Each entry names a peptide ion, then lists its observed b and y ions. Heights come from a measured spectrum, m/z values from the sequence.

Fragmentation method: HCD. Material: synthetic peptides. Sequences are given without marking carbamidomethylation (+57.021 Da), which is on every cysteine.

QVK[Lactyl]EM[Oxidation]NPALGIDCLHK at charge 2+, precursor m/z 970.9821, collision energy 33
[147.113 19] = y1
[228.134 41] = b2
[284.172 100] = y2
[397.256 23] = y3
[428.250 53] = b3
[513.774 54] = y9^2
[557.293 83] = b4
[704.328 9] = b5
[818.371 10] = b6
[842.419 22] = y7
[1384.678 24] = b12

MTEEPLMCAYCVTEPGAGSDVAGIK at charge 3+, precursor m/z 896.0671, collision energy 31
[147.113 14] = y1
[233.095 7] = b2
[260.197 2] = y2
[317.218 7] = y3
[362.138 24] = b3
[388.255 10] = y4
[486.261 65] = y11^2
[487.324 10] = y5
[491.181 9] = b4
[602.351 1] = y6
[650.841 42] = y14^2
[701.317 8] = b6
[746.404 13] = y8
[817.441 13] = y9
[832.358 24] = b7
[874.463 10] = y10
[971.516 100] = y11
[992.389 3] = b8
[993.442 1] = y19^2
[1063.426 9] = b9
[1100.558 7] = y12
[1201.606 54] = y13
[1226.489 4] = b10
[1300.674 55] = y14
[1386.520 1] = b11
[1460.705 1] = y15
[1485.588 2] = b12
[1623.768 1] = y16
[1715.678 1] = b14

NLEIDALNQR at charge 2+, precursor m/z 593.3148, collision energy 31
[175.119 67] = y1
[228.134 83] = b2
[303.178 11] = y2
[357.177 45] = b3
[358.688 2] = y6^2
[417.220 19] = y3
[470.261 3] = b4
[530.305 23] = y4
[601.342 77] = y5
[716.369 82] = y6
[829.453 95] = y7
[958.495 100] = y8
[1071.579 1] = y9

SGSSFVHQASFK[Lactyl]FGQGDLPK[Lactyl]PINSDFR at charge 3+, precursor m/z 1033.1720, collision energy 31
[145.061 1] = b2
[175.119 13] = y1
[322.187 34] = y2
[424.717 4] = y7^2
[437.214 3] = y3
[466.193 1] = b5
[524.246 9] = y4
[524.775 5] = y8^2
[573.301 51] = y9^2
[629.843 4] = y10^2
[638.289 19] = y5
[668.320 12] = b12^2
[741.854 1] = b13^2
[751.373 8] = y6
[770.365 3] = b14^2
[830.379 8] = b8
[834.394 6] = b15^2
[848.426 100] = y7
[862.905 3] = b16^2
[881.942 2] = y15^2
[901.416 16] = b9
[920.418 6] = b17^2
[976.961 3] = b18^2
[988.448 10] = b10
[1025.487 8] = b19^2
[1048.542 4] = y8
[1135.517 4] = b11
[1145.595 92] = y9
[1258.679 8] = y10
[1287.635 1] = b23^2
[1335.633 25] = b12
[1430.727 10] = y12
[1482.701 4] = b13
[1539.723 1] = b14
[1615.807 1] = y14
[1724.803 1] = b16
[1762.876 1] = y15
[1839.830 1] = b17
[1952.914 5] = b18

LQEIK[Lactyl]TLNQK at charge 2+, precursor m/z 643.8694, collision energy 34
[147.113 27] = y1
[242.150 95] = b2
[275.171 12] = y2
[302.177 6] = y5^2
[371.193 58] = b3
[389.214 46] = y3
[402.235 5] = y6^2
[458.777 4] = y7^2
[484.277 6] = b4
[502.298 24] = y4
[587.327 3] = y9^2
[603.346 69] = y5
[684.393 2] = b5
[785.440 5] = b6
[803.462 71] = y6
[916.546 49] = y7
[1045.589 100] = y8
[1173.647 4] = y9

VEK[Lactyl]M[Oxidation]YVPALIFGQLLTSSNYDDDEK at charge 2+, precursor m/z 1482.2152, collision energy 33
[147.113 23] = y1
[229.118 17] = b2
[429.234 100] = b3
[506.209 31] = y4
[576.270 65] = b4
[621.236 46] = y5
[739.333 88] = b5
[784.300 38] = y6
[838.401 38] = b6
[898.342 26] = y7
[985.375 66] = y8
[1072.406 62] = y9
[1173.454 66] = y10
[1286.538 40] = y11
[1584.702 31] = y14

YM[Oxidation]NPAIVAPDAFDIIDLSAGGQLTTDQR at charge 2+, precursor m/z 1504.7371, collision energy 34
[175.119 11] = y1
[303.178 100] = y2
[311.106 41] = b2
[418.204 6] = y3
[425.149 35] = b3
[519.252 8] = y4
[522.202 9] = b4
[593.239 30] = b5
[620.300 9] = y5
[706.323 19] = b6
[733.384 8] = y6
[805.391 11] = b7
[876.428 10] = b8
[918.464 8] = y8
[975.485 21] = y9
[1046.522 19] = y10
[1133.555 27] = y11
[1246.639 44] = y12
[1361.666 19] = y13
[1474.750 11] = y14
[1587.834 12] = y15
[1702.861 7] = y16
[1920.966 3] = y18

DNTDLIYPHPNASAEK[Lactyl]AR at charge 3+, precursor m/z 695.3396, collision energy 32
[175.119 100] = y1
[230.077 63] = b2
[331.125 16] = b3
[367.196 1] = y6^2
[446.152 14] = b4
[508.262 28] = y9^2
[559.236 17] = b5
[575.315 11] = y4
[576.791 65] = y10^2
[625.318 39] = y11^2
[646.352 6] = y5
[672.320 16] = b6
[676.318 3] = b12^2
[706.849 63] = y12^2
[763.392 24] = y13^2
[804.421 17] = y7
[819.934 21] = y14^2
[877.447 15] = y15^2
[918.464 10] = y8
[927.971 4] = y16^2
[932.436 12] = b8
[1015.517 77] = y9
[1069.495 1] = b9
[1152.576 1] = y10
[1249.628 30] = y11
[1412.692 1] = y12

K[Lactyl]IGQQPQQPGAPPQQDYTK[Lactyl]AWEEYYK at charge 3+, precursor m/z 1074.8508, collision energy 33
[147.113 23] = y1
[310.176 38] = y2
[314.207 19] = b2
[371.229 9] = b3
[473.239 27] = y3
[490.762 4] = b8^2
[499.287 13] = b4
[602.282 24] = y4
[627.346 47] = b5
[724.399 5] = b6
[731.325 20] = y5
[852.457 22] = b7
[917.404 27] = y6
[960.936 10] = y14^2
[980.516 26] = b8
[988.441 28] = y7
[1009.463 100] = y15^2
[1077.569 8] = b9
[1122.018 11] = y18^2
[1188.557 17] = y8
[1205.627 27] = b11
[1289.605 11] = y9
[1452.668 11] = y10
[1567.695 7] = y11
[1695.754 5] = y12
[1920.865 5] = y14

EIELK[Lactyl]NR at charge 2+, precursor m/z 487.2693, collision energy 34
[175.119 37] = y1
[243.134 13] = b2
[289.162 40] = y2
[301.685 6] = y4^2
[343.192 3] = b5^2
[372.177 2] = b3
[400.213 4] = b6^2
[489.278 71] = y3
[602.362 59] = y4
[731.405 100] = y5
[844.489 2] = y6

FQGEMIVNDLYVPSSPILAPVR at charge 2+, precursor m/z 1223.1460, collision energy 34
[175.119 47] = y1
[276.134 16] = b2
[371.240 9] = y3
[442.277 12] = y4
[462.198 10] = b4
[1036.615 100] = y10
[1135.683 26] = y11
[1298.747 44] = y12
[1411.831 23] = y13
[1640.901 26] = y15
[1739.969 21] = y16

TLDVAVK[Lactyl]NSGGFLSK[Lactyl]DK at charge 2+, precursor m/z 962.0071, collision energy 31
[147.113 12] = y1
[215.139 28] = b2
[262.140 21] = y2
[330.166 100] = b3
[429.234 24] = b4
[462.256 25] = y3
[500.271 33] = b5
[549.288 46] = y4
[599.340 12] = b6
[662.372 22] = y5
[662.841 4] = y11^2
[712.375 3] = y12^2
[731.383 2] = b14^2
[747.894 1] = y13^2
[799.456 5] = b7
[809.440 4] = y6
[866.462 11] = y7
[923.483 28] = y8
[1000.531 3] = b9
[1010.515 27] = y9
[1124.558 60] = y10
[1261.642 1] = b12
[1324.674 56] = y11
[1423.743 34] = y12
[1494.780 30] = y13
[1593.848 2] = y14
[1708.875 2] = y15
[1776.901 1] = b16

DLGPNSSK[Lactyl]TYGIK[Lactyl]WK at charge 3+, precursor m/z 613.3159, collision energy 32
[147.113 38] = y1
[229.118 50] = b2
[267.158 6] = y3^2
[286.140 27] = b3
[323.700 1] = y4^2
[333.192 36] = y2
[352.211 13] = y5^2
[383.193 8] = b4
[433.742 12] = y6^2
[436.211 1] = b8^2
[484.266 13] = y7^2
[497.235 6] = b5
[533.308 59] = y3
[584.267 15] = b6
[646.392 20] = y4
[703.414 100] = y5
[805.415 17] = y13^2
[866.477 32] = y6
[967.525 23] = y7
[972.463 7] = b9
[1167.641 3] = y8
[1254.673 2] = y9
[1305.632 2] = b12
[1341.705 4] = y10